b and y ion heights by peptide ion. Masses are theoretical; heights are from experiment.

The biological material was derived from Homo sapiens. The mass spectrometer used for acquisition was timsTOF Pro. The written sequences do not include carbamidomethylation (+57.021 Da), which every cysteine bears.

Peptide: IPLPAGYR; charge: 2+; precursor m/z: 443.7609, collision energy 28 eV
peak(395.204, 0.233) "y3";
peak(466.241, 0.533) "y4";
peak(563.294, 1.000) "y5";
peak(676.378, 0.620) "y6";
peak(773.430, 0.171) "y7"

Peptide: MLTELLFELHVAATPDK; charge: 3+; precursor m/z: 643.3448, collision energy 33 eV
peak(359.193, 0.559) "y3";
peak(602.314, 0.342) "y6";
peak(614.322, 0.915) "y11 2+";
peak(670.864, 0.776) "y12 2+";
peak(701.383, 0.526) "y7";
peak(727.406, 0.447) "y13 2+";
peak(838.442, 1.000) "y8";
peak(842.451, 0.474) "y15 2+";
peak(898.993, 0.651) "y16 2+";
peak(1080.568, 0.480) "y10"

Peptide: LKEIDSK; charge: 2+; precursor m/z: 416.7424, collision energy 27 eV
peak(234.145, 0.948) "y2";
peak(349.172, 0.422) "y3";
peak(371.229, 0.983) "b3";
peak(462.256, 0.948) "y4";
peak(591.298, 0.612) "y5";
peak(599.340, 1.000) "b5";
peak(719.393, 0.155) "y6"

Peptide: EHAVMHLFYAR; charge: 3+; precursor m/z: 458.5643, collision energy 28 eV
peak(267.109, 0.478) "b2";
peak(338.146, 0.714) "b3";
peak(353.160, 0.783) "b6 2+";
peak(409.219, 0.925) "y3";
peak(437.214, 0.460) "b4";
peak(554.292, 0.590) "y9 2+";
peak(556.288, 0.988) "y4";
peak(568.255, 0.776) "b5";
peak(622.821, 0.534) "y10 2+";
peak(669.372, 1.000) "y5";
peak(806.431, 0.348) "y6";
peak(937.471, 0.261) "y7";
peak(1036.540, 0.360) "y8";
peak(1107.577, 0.410) "y9"

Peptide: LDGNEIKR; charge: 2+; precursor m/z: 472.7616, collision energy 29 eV
peak(229.118, 0.176) "b2";
peak(286.140, 0.425) "b3";
peak(303.214, 0.184) "y2";
peak(416.298, 0.150) "y3";
peak(545.341, 0.074) "y4";
peak(659.383, 0.215) "y5";
peak(716.405, 0.371) "y6";
peak(831.432, 1.000) "y7"

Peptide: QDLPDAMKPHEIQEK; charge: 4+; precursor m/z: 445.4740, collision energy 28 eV
peak(276.155, 0.302) "y2";
peak(404.214, 0.708) "y3";
peak(440.730, 0.527) "y7 2+";
peak(504.777, 1.000) "y8 2+";
peak(517.298, 0.192) "y4";
peak(567.274, 0.310) "b10 2+";
peak(646.341, 0.278) "y5";
peak(663.330, 0.530) "y11 2+";
peak(752.367, 0.224) "b13 2+";
peak(783.400, 0.271) "y6";
peak(880.452, 0.477) "y7";
peak(1008.547, 0.523) "y8"

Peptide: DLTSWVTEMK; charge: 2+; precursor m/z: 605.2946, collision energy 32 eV
peak(229.118, 0.547) "b2";
peak(278.153, 0.269) "y2";
peak(330.166, 0.367) "b3";
peak(407.196, 0.425) "y3";
peak(417.198, 0.388) "b4";
peak(508.244, 1.000) "y4";
peak(607.312, 0.412) "y5";
peak(793.391, 0.318) "y6";
peak(880.423, 0.412) "y7";
peak(932.436, 0.286) "b8";
peak(981.471, 0.294) "y8"

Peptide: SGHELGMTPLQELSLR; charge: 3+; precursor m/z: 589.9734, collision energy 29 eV
peak(282.120, 0.811) "b3";
peak(288.203, 0.414) "y2";
peak(411.162, 0.657) "b4";
peak(455.708, 0.668) "b9 2+";
peak(478.282, 0.870) "y8 2+";
peak(488.319, 1.000) "y4";
peak(512.250, 0.497) "b10 2+";
peak(524.246, 0.444) "b5";
peak(581.268, 0.503) "b6";
peak(617.362, 0.799) "y5";
peak(640.801, 0.793) "b12 2+";
peak(712.308, 0.840) "b7";
peak(745.420, 0.402) "y6";
peak(813.356, 0.325) "b8";
peak(858.504, 0.681) "y7";
peak(955.557, 0.450) "y8";
peak(1023.493, 0.781) "b10";
peak(1056.605, 0.112) "y9"

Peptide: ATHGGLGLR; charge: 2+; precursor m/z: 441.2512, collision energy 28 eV
peak(310.151, 0.359) "b3";
peak(345.224, 0.258) "y3";
peak(458.309, 0.195) "y4";
peak(515.330, 0.362) "y5";
peak(537.278, 0.184) "b6";
peak(572.352, 1.000) "y6";
peak(594.299, 0.178) "b7";
peak(707.383, 0.027) "b8";
peak(709.410, 0.312) "y7"

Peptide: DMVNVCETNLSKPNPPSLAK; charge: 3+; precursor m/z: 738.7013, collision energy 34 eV
peak(247.075, 0.787) "b2";
peak(346.143, 0.662) "b3";
peak(460.186, 0.500) "b4";
peak(559.254, 1.000) "b5";
peak(633.364, 0.846) "y12 2+";
peak(719.285, 0.441) "b6";
peak(748.409, 0.625) "y14 2+";
peak(823.467, 0.515) "y8";
peak(828.425, 0.735) "y15 2+";
peak(877.959, 0.934) "y16 2+";
peak(934.980, 0.610) "y17 2+";
peak(1265.721, 0.368) "y12";
peak(1366.769, 0.198) "y13"

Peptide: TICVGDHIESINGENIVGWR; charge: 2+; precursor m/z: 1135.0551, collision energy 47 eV
peak(646.286, 1.000) "b6";
peak(783.345, 0.395) "b7";
peak(930.479, 0.773) "y8";
peak(1157.606, 0.538) "y10";
peak(1244.638, 0.605) "y11";
peak(1373.681, 0.538) "y12";
peak(1623.824, 0.344) "y14"

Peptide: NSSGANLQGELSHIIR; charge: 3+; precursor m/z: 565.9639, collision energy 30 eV
peak(288.203, 0.462) "y2";
peak(401.287, 0.275) "y3";
peak(538.346, 1.000) "y4";
peak(583.338, 0.380) "y10 2+";
peak(625.378, 0.409) "y5";
peak(640.359, 0.456) "y11 2+";
peak(644.300, 0.485) "b7";
peak(675.878, 0.778) "y12 2+";
peak(704.389, 0.567) "y13 2+";
peak(738.462, 0.450) "y6";
peak(747.905, 0.603) "y14 2+";
peak(791.421, 0.550) "y15 2+";
peak(867.505, 0.380) "y7";
peak(924.526, 0.444) "y8";
peak(1052.585, 0.357) "y9"

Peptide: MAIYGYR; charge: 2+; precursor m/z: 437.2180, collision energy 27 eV
peak(203.085, 0.741) "b2";
peak(395.204, 1.000) "y3";
peak(558.267, 1.000) "y4";
peak(671.351, 0.937) "y5";
peak(742.388, 0.615) "y6"

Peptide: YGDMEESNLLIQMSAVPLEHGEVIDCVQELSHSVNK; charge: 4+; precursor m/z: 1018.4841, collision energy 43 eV
peak(336.119, 0.481) "b3";
peak(584.315, 0.955) "y5";
peak(596.202, 0.646) "b5";
peak(671.347, 0.368) "y6";
peak(725.245, 0.165) "b6";
peak(812.277, 0.466) "b7";
peak(1039.404, 0.549) "b9";
peak(1129.527, 0.504) "b20 2+";
peak(1145.560, 0.549) "y20 2+";
peak(1152.488, 0.880) "b10";
peak(1274.129, 1.000) "y23 2+";
peak(1300.631, 0.594) "y11";
peak(1393.630, 0.444) "b12"